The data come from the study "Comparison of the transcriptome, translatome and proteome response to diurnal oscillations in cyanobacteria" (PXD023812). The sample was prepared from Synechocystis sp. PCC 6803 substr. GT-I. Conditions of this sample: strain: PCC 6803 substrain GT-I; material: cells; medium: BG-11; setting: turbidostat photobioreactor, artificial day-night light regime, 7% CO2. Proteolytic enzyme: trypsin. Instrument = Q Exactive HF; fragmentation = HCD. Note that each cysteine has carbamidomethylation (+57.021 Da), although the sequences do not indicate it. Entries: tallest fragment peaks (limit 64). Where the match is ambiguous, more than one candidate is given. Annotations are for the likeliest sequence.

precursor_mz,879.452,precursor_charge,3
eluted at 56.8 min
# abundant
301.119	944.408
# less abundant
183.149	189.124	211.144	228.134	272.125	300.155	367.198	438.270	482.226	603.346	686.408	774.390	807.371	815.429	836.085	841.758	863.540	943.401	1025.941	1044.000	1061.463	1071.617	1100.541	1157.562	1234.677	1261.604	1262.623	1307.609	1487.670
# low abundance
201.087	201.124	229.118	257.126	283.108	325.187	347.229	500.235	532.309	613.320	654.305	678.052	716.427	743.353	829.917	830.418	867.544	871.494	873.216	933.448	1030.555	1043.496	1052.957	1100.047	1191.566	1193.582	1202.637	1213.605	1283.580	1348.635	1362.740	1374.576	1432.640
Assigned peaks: 347.229 y3; 686.408 y6; 871.494 y8; 1261.604 y12; 1348.635 y13; 743.353 y14++; 1043.496 y19++; 1100.047 y20++; 1213.605 y22++; 841.758 y23+++; 211.144 b2; 438.270 b4; 1100.541 y10-NH3; 183.149 a2; 1044.000 y19++ 13C
Peptide: LPLNLCLVLDHSGSMDGQPLETVK
Confidence: 90%
PTMs: only the fixed ones
Calculated monoisotopic mass: 2635.3350 Da
Share of listed intensity explained: 22%
Cleavages seen: 10 of 23
Protein match: Uncharacterized protein sll0103 (sll0103, Q55874)
Precursor neutral mass: 2635.334 Da